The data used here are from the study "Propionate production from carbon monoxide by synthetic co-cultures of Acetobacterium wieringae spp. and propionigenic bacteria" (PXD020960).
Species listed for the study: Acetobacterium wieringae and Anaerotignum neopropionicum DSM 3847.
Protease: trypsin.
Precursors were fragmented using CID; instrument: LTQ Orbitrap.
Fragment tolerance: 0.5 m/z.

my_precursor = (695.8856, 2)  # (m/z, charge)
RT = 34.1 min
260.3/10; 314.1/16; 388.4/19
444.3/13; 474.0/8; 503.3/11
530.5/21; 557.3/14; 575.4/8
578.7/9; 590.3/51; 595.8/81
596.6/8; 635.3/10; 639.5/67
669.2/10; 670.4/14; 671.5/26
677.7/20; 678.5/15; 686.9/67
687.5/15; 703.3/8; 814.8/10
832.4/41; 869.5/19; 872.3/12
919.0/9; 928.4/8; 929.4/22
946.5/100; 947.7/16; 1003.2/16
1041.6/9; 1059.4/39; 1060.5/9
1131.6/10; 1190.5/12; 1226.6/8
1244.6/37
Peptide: LSMLNEISDKLK, 99%
Modified residues: none
Error: +2.1 ppm
Backbone bonds with an ion: 11 of 11
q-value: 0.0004
Precursor neutral mass: 1389.757 Da
What each peak is: y2 at 260.3, b3-H2O at 314.1, y3 at 388.4, y8(2+) at 474.0, y4 at 503.3, y9(2+) at 530.5, y5 at 590.3, y10(2+) at 595.8, y11(2+) at 639.5, b6-H2O at 670.4, prec-H2O(2+) at 686.9, y6 at 703.3, y7 at 832.4, y8-H2O at 928.4, y8-NH3 at 929.4, y8 at 946.5, y9-H2O at 1041.6, y9 at 1059.4, y9 13C at 1060.5, b10 at 1131.6, y10 at 1190.5, b11-H2O at 1226.6, b11 at 1244.6